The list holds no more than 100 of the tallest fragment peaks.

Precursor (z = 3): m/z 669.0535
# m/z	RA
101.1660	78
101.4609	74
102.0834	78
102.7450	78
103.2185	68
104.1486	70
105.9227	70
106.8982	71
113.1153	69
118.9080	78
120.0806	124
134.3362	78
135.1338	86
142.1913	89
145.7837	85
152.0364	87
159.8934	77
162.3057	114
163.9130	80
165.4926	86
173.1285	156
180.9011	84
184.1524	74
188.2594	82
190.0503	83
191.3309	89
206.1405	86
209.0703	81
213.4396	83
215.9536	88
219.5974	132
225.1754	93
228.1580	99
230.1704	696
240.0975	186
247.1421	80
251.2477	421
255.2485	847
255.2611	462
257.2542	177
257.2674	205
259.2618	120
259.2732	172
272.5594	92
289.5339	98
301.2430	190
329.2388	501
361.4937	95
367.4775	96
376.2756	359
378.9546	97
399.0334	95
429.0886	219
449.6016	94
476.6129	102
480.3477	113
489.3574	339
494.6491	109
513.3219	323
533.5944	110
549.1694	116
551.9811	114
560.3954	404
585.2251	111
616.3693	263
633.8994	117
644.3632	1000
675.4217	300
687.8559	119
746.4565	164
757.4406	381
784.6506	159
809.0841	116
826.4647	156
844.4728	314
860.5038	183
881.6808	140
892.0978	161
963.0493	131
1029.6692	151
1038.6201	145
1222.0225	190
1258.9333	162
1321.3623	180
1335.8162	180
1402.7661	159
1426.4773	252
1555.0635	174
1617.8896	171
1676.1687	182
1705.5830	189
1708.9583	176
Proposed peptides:
- (tmt)-VPSMLSTSLNADALK(tmt) 0.99
Calculated mass: 2004.1331 Da
Error: +2.8 ppm
Backbone bonds with an ion: 11 of 14
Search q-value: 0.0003
Matched peaks: {"b4+": 644.3632, "whole tag": 230.1704, "b1+": 329.2388, "y3+": 560.3954, "b5+": 757.4406, "y1+": 376.2756, "y2+": 489.3574, "b3+": 513.3219, "b6+": 844.4728, "y4+": 675.4217, "a4+": 616.3693, "a1+": 301.2430, "y6+": 860.5038, "y5+": 746.4565, "b6-H2O+": 826.4647}

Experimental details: Sample from Cyprinodon variegatus. Experimental condition: run type: fraction series; material: liver; sex: male; TMT mix: 5 ethinyl estradiol 100 ng/L pools and 5 solvent control (DMSO) pools; time: 7 days exposure. The proteins were cleaved with trypsin. What were the spectra measured on? LTQ Orbitrap Elite.